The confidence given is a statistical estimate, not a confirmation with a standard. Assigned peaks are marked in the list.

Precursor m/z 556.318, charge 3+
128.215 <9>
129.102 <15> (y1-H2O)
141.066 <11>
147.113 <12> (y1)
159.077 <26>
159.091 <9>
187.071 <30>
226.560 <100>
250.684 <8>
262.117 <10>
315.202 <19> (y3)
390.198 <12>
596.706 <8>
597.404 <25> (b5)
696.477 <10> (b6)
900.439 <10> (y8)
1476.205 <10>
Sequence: KIELIVADDQLNPAK
Match probability: 90%
Modifications: none
Chemical formula: C74H127N19O24
Monoisotopic mass: 1665.9301 Da
Intensity explained: 28%
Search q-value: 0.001
Source protein: Amino acid/amide ABC transporter substrate-binding protein, HAAT family (SAMN02745226_00639, A0A1M7S888)
Position in protein: 68-82
Measured neutral mass: 1665.932 Da

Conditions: Sampled organism(s): Fervidobacterium gondwanense DSM 13020. The sample: strain: DSM 13020; genome: CP126501. enzyme=trypsin. The data come from Orbitrap Exploris 480.